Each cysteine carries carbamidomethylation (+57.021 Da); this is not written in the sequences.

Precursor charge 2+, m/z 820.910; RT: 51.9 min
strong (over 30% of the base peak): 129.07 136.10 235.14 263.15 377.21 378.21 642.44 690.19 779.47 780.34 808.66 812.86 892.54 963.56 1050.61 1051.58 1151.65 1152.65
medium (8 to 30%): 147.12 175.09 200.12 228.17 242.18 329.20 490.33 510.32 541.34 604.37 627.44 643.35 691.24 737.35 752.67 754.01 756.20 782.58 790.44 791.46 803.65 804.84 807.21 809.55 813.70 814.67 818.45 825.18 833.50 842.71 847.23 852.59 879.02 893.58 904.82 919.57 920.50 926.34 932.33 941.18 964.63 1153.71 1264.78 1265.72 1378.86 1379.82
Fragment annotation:
- y1, 147.12
- y4, 541.34
- y5, 642.44
- y6, 779.47
- y7, 892.54
- y8, 963.56
- y9, 1050.61
- y10, 1151.65
- y11, 1264.78
- y12, 1378.86
- y12++, 690.19
- b2, 263.15
- b3, 377.21
- b4, 490.33
- y1-H2O, 129.07
- y2-H2O, 200.12
- a2, 235.14
- parent-NH3++, 812.86
- y6 isotope, 780.34
- y7 isotope, 893.58
- y8 isotope, 964.63
- y9 isotope, 1051.58
- y10 isotope, 1152.65
- y11 isotope, 1265.72
- y12 isotope, 1379.82
Proposed peptides:
1. YVNLTSAIHTYCAK, probability 99%
Bond coverage: 10 of 13
Neutral mass: 1639.805 Da
Residues whose order the peaks leave open: Y1-V2, Y11-A13

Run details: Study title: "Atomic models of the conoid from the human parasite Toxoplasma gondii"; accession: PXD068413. Sampled organism(s): Toxoplasma gondii. The peptides result from digestion with trypsin. Acquisition instrument: Orbitrap Eclipse. The fragment scans are low resolution (about ±0.5 m/z).